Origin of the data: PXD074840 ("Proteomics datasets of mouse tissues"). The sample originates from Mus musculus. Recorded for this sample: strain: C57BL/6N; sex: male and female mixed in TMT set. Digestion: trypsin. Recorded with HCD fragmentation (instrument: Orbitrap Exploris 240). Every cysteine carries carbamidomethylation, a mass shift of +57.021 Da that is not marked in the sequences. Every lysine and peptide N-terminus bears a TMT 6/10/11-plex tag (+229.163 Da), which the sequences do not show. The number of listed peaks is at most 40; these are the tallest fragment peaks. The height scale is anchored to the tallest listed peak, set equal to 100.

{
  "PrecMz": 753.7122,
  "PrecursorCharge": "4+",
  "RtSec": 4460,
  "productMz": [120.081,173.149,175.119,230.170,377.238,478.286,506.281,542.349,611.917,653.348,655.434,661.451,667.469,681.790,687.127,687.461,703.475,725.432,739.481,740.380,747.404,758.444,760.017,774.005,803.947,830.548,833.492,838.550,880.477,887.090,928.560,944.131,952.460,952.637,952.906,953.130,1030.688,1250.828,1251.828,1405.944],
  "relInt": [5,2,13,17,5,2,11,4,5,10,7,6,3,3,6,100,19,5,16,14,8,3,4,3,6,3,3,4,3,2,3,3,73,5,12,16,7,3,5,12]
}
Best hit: FEFSPDPSKIPIKVPQLILR
Certainty: near certain, 99%
Other possibilities: nothing close
Modifications: only the fixed ones
Formula: C135[13C]12H238N29[15N]3O34
Mass error: +0.2 ppm
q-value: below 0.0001
Order not shown by the fragments: P5-D6, P7-K9, P11-K13, P15-Q16
Identified fragments: immonium F at 120.08, y(1) at 175.12, cleaved tag at 230.17, b(1) at 377.24, a(2) at 478.29, b(2) at 506.28, PSK internal at 542.35, b(3) at 653.35, PSKI internal at 655.43, PIKV internal at 667.47, y(14)+++ at 687.46, y(10)++ at 703.48, b(13)+++ at 725.43, y(6) at 739.48, b(4) at 740.38, b(9)++ at 747.40, y(11)++ at 760.02, b(10)++ at 803.95, b(16)+++ at 833.49, y(7) at 838.55, b(6) at 952.46, y(14)++ at 1030.69, y(10) at 1405.94